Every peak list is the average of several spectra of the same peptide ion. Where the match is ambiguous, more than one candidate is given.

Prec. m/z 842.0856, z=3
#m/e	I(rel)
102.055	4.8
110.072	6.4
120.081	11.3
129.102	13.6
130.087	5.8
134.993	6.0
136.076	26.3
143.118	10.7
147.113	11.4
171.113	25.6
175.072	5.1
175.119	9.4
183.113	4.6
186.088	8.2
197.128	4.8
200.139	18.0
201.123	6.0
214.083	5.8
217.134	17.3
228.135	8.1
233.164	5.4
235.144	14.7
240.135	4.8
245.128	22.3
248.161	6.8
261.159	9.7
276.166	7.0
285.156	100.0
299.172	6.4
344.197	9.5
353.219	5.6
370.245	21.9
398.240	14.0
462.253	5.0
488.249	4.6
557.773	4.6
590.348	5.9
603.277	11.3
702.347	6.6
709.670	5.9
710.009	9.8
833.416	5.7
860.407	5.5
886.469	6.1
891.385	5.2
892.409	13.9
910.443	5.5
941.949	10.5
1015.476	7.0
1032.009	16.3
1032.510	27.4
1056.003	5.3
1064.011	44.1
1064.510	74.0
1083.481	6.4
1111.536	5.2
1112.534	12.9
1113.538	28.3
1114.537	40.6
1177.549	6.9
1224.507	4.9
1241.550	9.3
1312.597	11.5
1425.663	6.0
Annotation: immonium F at 120.08, y1-H2O at 129.10, y1-NH3 at 130.09, a2 at 143.12, y1 at 147.11, b2 at 171.11, VT-H2O internal at 183.11, AN internal at 186.09, NL-CO internal at 200.14, VT internal at 201.12, PF-CO internal at 217.13, NL internal at 228.14, PF internal at 245.13, y2 at 248.16, b3 at 285.16, ANL internal at 299.17, PFV internal at 344.20, a4 at 370.25, b4 at 398.24, y4 at 462.25, PFVGS internal at 488.25, y5 at 590.35, PFVGSD internal at 603.28, y17-CH4SO^2 at 860.41, y17^2 at 892.41, y18^2 at 941.95, y19^2 at 1015.48, b20^2 at 1032.01, b20^2+i at 1032.51, y20^2 at 1064.01, y20^2+i at 1064.51, y9 at 1083.48, y21-H2O^2 at 1111.54, y11-CH4SO at 1177.55, y11 at 1241.55, y12 at 1312.60, y13 at 1425.66
Proposed sequence: VANLPFVGSDVLASAAC(+57.02)M(+15.99)DKDVTK
Probability: 99%
Close rivals: none close
PTMs: carbamidomethylation on C17 and oxidation on M18; Molecular formula: C108H178N28O37S2; Matched intensity: 70%; Cleavages seen: 14 of 23; Species: Escherichia coli

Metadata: Species: Escherichia coli. Precursor fragmentation: HCD.